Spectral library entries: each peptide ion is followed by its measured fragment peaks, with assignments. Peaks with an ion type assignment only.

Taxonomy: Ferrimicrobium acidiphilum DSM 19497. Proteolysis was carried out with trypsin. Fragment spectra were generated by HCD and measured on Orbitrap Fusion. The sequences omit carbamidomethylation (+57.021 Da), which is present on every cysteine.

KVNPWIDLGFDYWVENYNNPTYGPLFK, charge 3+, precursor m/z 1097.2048
[
159.092 <24> <Imm-W>
284.139 <7> <int PW>
294.181 <11> <y2>
325.187 <6> <b3-NH3>
342.215 <13> <b3>
397.223 <7> <int PWI>
504.320 <20> <y4>
561.341 <72> <y5>
625.349 <10> <b5>
724.410 <18> <y6>
724.861 <9> <b12^2>
738.431 <23> <b6>
817.912 <9> <b13^2>
818.407 <17> <b13^2 M+1>
825.461 <10> <y7>
853.451 <14> <b7>
858.441 <8> <b14-H2O^2>
867.447 <11> <b14^2>
867.948 <15> <b14^2 M+1>
912.930 <7> <y15-NH3^2>
922.505 <100> <y8>
966.532 <17> <b8>
1036.550 <37> <y9>
1070.518 <8> <b17^2>
1091.543 <14> <precursor-NH3^3>
1118.522 <7> <b18-H2O^2>
1133.566 <10> <y10-NH3>
1150.592 <54> <y10>
1170.624 <9> <b10>
1285.670 <25> <b11>
1313.648 <32> <y11>
1410.675 <10> <y12-NH3>
1427.703 <31> <y12>
1430.707 <39> <b12-H2O>
1448.727 <57> <b12>
1539.715 <20> <y13-NH3>
1556.745 <42> <y13>
1634.806 <26> <b13>
1638.794 <10> <y14-NH3>
1655.801 <14> <y14>
1656.816 <17> <y14 M+1>
1733.850 <22> <b14>
1862.913 <10> <b15>
]
Probability: 99%

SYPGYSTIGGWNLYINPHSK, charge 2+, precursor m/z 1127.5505
[
223.107 <8> <a2>
234.146 <2> <y2>
235.119 <5> <int PH>
251.102 <3> <b2>
318.144 <11> <int YPG>
322.151 <2> <int PHS>
371.203 <11> <y3>
377.183 <2> <a4>
387.166 <10> <b4-H2O>
405.176 <12> <b4>
450.247 <4> <y4-H2O>
468.256 <36> <y4>
506.225 <5> <int PGYST>
550.225 <5> <b5-H2O>
565.279 <3> <y5-NH3>
568.242 <2> <b5>
582.299 <21> <y5>
619.310 <5> <int PGYSTI>
695.383 <11> <y6>
756.327 <2> <b7>
843.939 <2> <y15^2>
851.392 <4> <b8-H2O>
858.447 <15> <y7>
869.401 <2> <b8>
925.463 <2> <y16^2>
971.535 <7> <y8>
993.494 <7> <y18-H2O^2>
993.993 <16> <y18-NH3^2>
1002.503 <61> <y18^2>
1003.004 <100> <y18^2 M+1>
1085.570 <14> <y9>
1271.654 <8> <y10>
1310.650 <4> <y11-H2O>
1328.678 <13> <y11>
1329.672 <14> <y11 M+1>
1368.675 <5> <y12-NH3>
1385.695 <61> <y12>
1498.780 <15> <y13>
1599.828 <12> <y14>
1669.837 <4> <y15-NH3>
1686.858 <14> <y15>
1687.861 <18> <y15 M+1>
]
Probability: 99%

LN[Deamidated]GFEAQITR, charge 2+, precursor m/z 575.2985
[
120.080 <19> <Imm-F>
175.118 <11> <y1>
177.101 <10> <int GF-CO>
201.123 <16> <a2>
205.097 <6> <int GF>
229.118 <25> <b2>
249.122 <4> <int FE-CO>
276.167 <13> <y2>
277.120 <5> <int FE>
286.140 <22> <b3>
389.251 <17> <y3>
432.731 <4> <y7^2>
449.170 <4> <int N[Deamidated]GFE>
517.309 <18> <y4>
588.347 <68> <y5>
699.378 <5> <y6-H2O>
717.390 <89> <y6>
864.456 <18> <y7>
921.480 <100> <y8>
1018.495 <6> <y9-H2O>
1036.506 <86> <y9>
]
Probability: 99%